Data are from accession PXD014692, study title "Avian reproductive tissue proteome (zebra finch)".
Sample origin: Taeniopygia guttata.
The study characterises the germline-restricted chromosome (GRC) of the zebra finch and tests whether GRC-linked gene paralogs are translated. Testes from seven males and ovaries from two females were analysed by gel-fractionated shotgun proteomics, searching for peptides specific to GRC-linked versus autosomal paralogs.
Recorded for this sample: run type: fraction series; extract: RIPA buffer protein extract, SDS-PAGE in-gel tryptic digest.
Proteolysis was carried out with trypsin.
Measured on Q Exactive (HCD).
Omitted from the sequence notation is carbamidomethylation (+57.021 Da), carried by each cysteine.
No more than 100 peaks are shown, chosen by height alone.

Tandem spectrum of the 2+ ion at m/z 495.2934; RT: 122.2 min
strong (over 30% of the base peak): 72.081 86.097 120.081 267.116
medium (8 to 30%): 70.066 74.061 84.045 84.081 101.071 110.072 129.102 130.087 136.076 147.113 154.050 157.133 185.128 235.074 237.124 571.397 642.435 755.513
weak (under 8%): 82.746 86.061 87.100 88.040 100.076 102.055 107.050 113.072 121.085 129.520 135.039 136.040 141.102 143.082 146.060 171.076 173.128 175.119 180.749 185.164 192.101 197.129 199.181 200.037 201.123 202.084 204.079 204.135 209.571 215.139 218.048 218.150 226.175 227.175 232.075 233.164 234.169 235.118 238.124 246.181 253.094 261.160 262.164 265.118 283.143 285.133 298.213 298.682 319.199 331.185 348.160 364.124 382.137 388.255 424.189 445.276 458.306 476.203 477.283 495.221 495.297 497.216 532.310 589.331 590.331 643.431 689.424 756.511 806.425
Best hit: SM(+15.99)LALLLGR
Chance of being right: 0.99
Molecular formula: C43H80N12O12S | Calculated monoisotopic mass: 988.5739 Da | Error: -1.7 ppm | Intensity explained: 26% | Bond coverage: 5 of 8 | Order not fixed by the main ion series: S1-M2, L6-G8
Assignments: 86.097 = immonium L/I, 235.074 = b2, 755.513 = y7, 642.435 = y6, 571.397 = y5, 175.119 = y1, 171.076 = b2-CH4SO, 348.160 = b3, 458.306 = y4, 756.511 = y7 13C, 87.100 = immonium L/I 13C, 495.297 = precursor^2, 298.213 = internal LAL